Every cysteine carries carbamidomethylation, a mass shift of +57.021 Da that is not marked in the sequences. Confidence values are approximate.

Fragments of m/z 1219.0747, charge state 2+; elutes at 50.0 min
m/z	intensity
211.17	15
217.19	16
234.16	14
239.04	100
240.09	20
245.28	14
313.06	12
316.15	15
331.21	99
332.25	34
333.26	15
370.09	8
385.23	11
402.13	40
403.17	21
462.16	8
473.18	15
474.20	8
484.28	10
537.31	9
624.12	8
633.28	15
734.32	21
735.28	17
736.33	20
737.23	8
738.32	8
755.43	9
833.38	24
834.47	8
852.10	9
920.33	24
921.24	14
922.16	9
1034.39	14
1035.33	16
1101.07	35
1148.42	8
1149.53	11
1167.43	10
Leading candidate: HTPFASLSDDFADISVTCAAPSK
ID confidence: 90%
Also possible: none in contention
Mods: only the fixed ones; Formula: C106H161N27O37S; Intensity explained: 58%; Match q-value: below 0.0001; Protein match: Cystathionine beta-lyase PatB (patB, Q08432); Protein positions: 212-234; Precursor neutral mass: 2436.135 Da
Peaks accounted for: 211.17 = a2, 234.16 = y2, 239.04 = b2, 313.06 = y3-H2O, 331.21 = y3, 385.23 = y4-NH3, 402.13 = y4, 473.18 = y5, 633.28 = y6, 734.32 = y7, 736.33 = b7-H2O, 737.23 = b7-H2O M+1, 833.38 = y8, 834.47 = y8 M+1, 920.33 = y9, 921.24 = y9 M+1, 1148.42 = y11

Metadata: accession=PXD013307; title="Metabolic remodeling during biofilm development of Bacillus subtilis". Species sampled: Bacillus subtilis subsp. subtilis NCIB 3610 = ATCC 6051 = DSM 10. Experimental condition: strain: NCIB 3610; material: pellicle biofilm cells; time: 28 h. Proteolysis: trypsin. The technique used to fragment the peptides was HCD. Fragment masses are of low resolution, good to about 0.5 m/z.